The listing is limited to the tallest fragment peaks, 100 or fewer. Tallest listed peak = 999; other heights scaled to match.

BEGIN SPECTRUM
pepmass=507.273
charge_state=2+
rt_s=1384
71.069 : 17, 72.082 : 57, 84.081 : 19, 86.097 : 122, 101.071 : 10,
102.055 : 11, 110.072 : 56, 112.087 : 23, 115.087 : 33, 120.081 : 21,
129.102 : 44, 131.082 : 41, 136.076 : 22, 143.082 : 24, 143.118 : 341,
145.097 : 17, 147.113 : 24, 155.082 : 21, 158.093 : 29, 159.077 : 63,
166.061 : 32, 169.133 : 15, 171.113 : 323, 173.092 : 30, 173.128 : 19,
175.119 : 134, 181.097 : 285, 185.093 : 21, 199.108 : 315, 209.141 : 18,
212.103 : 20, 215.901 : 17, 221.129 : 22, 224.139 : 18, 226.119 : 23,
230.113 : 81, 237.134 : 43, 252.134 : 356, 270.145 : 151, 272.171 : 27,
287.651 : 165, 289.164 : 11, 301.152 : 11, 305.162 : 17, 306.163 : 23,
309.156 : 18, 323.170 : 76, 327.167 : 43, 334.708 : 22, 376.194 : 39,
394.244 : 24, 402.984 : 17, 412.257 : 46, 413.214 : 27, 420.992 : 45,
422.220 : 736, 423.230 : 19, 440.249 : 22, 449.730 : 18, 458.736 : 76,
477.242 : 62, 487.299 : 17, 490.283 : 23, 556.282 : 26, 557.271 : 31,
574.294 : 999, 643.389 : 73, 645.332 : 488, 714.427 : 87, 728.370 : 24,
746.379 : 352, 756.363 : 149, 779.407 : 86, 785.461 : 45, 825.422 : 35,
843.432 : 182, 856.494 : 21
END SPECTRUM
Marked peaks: 175.12 y1+ +R, 289.16 y3+ +GG, 376.19 y4+ +S, 477.24 y5+ +T, 574.29 y6+ +P, 287.65 y6++, 645.33 y7+ +A, 323.17 y7++, 746.38 y8+ +T, 843.43 y9+ +P, 422.22 y9++, 171.11 b2+ +GL, 440.25 b5+ +PTA, 158.09 y1-NH3+, 556.28 y6-H2O+, 557.27 y6-NH3+, 728.37 y8-H2O+, 825.42 y9-H2O+, 413.21 y9-H2O++, 143.12 a2+, 412.26 a5+, 145.10 int(TA-CO), 155.08 int(TA-H2O), 173.09 int(TA), 181.10 int(PT-H2O), 199.11 int(PT), 252.13 int(PTA-H2O), 270.15 int(PTA), 86.10 imm(L/I), 112.09 imm(R-NH3)
Sequence: GLPTAPTSGGR (confidence 99%)
Modifications: none | Monoisotopic mass: 1012.5302 Da | Intensity explained: 77% | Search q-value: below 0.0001 | From protein: non-specific serine/threonine protein kinase (FRAAL6867, Q0RAQ0) | Residues: 279-289 | Organism: Frankia alni | Precursor neutral mass: 1012.531 Da

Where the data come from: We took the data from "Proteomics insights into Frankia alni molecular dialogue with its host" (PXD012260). Sample: Frankia alni ACN14a. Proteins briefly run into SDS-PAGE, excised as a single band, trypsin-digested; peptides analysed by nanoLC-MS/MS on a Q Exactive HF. Proteins were digested with trypsin.